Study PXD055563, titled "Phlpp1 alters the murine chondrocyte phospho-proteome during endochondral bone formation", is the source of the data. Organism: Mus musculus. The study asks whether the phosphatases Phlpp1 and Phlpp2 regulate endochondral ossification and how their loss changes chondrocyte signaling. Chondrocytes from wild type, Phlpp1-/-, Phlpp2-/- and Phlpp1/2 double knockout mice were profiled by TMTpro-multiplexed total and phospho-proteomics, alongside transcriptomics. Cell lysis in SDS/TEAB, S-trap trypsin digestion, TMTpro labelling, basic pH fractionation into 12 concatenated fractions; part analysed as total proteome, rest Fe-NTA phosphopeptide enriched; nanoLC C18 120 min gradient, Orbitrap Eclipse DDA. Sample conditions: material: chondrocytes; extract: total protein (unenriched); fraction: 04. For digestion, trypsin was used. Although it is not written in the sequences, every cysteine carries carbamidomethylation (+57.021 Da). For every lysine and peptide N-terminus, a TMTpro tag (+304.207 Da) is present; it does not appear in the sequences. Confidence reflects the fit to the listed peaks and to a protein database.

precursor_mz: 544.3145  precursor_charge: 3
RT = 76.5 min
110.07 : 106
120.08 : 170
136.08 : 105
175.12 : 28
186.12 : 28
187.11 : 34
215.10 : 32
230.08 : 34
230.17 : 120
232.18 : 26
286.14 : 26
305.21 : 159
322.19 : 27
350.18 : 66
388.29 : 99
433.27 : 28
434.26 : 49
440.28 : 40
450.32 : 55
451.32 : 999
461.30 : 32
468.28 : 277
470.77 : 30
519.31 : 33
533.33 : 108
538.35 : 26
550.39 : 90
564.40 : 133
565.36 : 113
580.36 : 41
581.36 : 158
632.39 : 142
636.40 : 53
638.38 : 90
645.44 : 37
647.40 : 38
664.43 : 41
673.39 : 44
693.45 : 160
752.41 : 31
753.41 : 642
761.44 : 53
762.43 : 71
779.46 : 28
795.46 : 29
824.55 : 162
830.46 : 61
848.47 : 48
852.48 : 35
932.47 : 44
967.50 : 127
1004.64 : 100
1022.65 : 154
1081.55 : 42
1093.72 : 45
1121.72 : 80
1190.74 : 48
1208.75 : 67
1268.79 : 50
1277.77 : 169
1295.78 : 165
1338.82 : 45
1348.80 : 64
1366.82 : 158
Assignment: YLGDVN(deam)NVK, 99%
Molecular formula: C61[13C]14H121N13[15N]4O22
Calculated mass: 1629.9223 Da
Precursor error: -0.4 ppm
Cleavages seen: 8 of 8
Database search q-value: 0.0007
Precursor neutral mass: 1629.922 Da
Assigned peaks: y1 (451.32); b4 (753.41); b1 (468.28); cleaved tag (305.21); b2 (581.36); b6 (967.50); immonium Y (136.08); y2 (550.39); b3 (638.38); y4-NH3 (762.43); b7 (1081.55); y3 (664.43); a1 (440.28); y3-NH3 (647.40); b5 (852.48); int. DV-CO (187.11); int. N(deam)N (230.08); int. DV (215.10); y4 (779.46); int. LGD (286.14)